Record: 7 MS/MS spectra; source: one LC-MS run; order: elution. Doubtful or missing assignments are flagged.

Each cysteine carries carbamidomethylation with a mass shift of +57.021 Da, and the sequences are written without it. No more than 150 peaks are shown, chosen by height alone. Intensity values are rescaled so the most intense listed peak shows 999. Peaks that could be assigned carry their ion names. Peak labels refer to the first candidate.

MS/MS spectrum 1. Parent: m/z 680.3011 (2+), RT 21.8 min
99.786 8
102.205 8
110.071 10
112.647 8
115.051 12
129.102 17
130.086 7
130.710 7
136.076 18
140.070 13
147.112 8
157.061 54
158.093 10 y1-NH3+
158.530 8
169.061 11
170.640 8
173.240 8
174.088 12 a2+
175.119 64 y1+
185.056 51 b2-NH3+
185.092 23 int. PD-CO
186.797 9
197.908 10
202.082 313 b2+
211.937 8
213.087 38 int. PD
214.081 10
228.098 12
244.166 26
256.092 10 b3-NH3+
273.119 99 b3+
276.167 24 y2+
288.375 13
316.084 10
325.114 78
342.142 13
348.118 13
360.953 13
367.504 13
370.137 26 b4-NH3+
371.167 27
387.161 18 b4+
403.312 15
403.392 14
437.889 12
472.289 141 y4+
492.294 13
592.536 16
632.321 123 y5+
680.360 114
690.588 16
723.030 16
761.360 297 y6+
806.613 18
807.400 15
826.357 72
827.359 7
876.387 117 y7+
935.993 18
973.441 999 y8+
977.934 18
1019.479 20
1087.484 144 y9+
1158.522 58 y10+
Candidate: SNANPDECPVTR
Posterior probability: 0.99
Calculated monoisotopic mass: 1358.5885 Da

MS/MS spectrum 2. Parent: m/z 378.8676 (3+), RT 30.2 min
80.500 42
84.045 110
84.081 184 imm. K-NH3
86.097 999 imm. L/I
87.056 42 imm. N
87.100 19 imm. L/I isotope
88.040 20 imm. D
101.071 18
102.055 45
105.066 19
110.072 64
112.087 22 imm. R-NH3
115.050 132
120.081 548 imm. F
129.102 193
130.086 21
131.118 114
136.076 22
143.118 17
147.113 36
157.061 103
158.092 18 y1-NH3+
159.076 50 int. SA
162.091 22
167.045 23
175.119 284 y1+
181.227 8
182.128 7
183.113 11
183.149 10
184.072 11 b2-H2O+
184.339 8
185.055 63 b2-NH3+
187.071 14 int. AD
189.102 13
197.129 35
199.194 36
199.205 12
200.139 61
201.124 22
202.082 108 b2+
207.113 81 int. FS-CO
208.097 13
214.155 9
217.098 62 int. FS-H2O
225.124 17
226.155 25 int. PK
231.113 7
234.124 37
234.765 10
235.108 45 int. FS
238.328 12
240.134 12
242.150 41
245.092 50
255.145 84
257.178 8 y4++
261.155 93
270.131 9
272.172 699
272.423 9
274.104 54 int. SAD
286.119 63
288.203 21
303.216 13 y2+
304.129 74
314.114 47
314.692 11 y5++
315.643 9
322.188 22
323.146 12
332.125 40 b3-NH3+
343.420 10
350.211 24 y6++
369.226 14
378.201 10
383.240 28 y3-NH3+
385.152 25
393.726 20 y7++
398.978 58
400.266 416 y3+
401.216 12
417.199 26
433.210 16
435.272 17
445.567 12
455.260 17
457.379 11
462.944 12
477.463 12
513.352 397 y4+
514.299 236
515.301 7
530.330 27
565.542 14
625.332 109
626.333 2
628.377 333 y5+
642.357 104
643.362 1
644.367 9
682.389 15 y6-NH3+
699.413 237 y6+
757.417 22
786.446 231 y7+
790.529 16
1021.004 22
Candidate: SNFSADLPKR
Posterior probability: 0.99
Calculated monoisotopic mass: 1133.5829 Da

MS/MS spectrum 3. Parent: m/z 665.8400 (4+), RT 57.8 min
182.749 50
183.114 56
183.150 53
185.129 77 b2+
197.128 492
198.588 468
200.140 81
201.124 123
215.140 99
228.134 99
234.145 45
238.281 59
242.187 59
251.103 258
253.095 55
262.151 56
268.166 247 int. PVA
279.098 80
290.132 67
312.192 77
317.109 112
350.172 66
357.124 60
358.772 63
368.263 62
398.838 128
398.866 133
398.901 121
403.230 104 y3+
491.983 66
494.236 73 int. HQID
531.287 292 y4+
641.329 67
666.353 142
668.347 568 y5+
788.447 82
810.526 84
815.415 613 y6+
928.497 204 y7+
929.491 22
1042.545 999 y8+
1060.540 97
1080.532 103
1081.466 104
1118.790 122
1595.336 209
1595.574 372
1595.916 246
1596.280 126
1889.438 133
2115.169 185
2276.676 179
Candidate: AIPVAVDHSNEDEIKNLFHQIDR
Posterior probability: 0.90
Calculated monoisotopic mass: 2659.3354 Da

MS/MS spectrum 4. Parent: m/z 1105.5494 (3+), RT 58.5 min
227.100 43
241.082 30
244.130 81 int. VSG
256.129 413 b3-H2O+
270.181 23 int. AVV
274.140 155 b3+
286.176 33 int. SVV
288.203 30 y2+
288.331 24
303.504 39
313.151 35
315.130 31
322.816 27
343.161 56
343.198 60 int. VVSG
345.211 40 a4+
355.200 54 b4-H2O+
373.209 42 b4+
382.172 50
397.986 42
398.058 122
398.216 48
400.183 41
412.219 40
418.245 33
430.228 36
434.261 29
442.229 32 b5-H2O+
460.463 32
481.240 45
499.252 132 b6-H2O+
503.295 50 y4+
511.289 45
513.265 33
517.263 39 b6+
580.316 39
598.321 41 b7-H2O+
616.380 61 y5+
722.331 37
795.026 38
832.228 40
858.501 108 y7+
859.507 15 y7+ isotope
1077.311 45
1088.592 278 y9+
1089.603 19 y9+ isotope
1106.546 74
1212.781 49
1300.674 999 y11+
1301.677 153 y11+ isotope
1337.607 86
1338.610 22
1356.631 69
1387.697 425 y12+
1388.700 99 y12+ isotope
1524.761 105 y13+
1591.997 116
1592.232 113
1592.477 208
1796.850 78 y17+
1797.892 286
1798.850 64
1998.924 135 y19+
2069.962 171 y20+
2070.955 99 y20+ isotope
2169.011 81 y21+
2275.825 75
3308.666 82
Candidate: SSVVSGVVSSSAVVASDGGGTHSPDTELELTNLR
Posterior probability: 0.90
Calculated monoisotopic mass: 3313.6274 Da

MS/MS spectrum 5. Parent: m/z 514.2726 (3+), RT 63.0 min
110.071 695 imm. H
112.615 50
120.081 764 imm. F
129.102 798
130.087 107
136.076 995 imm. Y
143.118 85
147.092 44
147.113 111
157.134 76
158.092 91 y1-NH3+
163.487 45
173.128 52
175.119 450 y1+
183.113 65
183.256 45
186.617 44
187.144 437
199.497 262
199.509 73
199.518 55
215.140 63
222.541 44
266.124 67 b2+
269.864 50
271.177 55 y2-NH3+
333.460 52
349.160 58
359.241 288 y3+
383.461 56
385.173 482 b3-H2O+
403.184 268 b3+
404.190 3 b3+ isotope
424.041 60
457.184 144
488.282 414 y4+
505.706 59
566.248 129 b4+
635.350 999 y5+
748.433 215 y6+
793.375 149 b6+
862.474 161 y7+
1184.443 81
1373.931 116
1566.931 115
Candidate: HQHYLNIFEALR
Posterior probability: 0.99
Calculated monoisotopic mass: 1539.7946 Da

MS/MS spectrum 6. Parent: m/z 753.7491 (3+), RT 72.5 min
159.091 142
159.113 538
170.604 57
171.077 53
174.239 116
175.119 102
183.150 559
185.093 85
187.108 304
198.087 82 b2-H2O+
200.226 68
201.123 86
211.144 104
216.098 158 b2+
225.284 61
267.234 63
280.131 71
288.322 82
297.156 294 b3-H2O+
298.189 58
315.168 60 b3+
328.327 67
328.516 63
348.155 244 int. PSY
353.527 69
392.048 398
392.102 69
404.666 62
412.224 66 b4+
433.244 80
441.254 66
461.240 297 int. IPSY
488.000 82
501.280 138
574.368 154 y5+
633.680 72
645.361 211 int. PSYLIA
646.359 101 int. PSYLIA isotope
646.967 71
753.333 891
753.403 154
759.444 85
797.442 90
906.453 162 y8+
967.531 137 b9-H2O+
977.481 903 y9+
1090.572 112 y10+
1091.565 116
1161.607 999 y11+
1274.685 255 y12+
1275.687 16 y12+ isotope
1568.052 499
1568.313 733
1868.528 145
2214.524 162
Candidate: QSVPIPSYLIAIACGDLASRK
Posterior probability: 0.90
Calculated monoisotopic mass: 2258.2093 Da

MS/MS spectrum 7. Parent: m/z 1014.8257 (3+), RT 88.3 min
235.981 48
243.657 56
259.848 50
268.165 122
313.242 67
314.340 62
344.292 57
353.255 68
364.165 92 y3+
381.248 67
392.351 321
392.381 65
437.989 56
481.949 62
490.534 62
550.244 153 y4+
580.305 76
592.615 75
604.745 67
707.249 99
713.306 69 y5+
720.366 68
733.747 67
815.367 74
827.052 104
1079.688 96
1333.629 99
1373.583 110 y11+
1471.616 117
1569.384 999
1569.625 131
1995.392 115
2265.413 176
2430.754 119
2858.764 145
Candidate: NVDGFSIGDTVIPLGLASGTWQTYWCGK
Posterior probability: 0.60

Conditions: The sample was taken from Schistosoma mansoni. Experimental condition: material: esophageal fragment; time: adult, 45 days after mouse infection. The protease here was trypsin.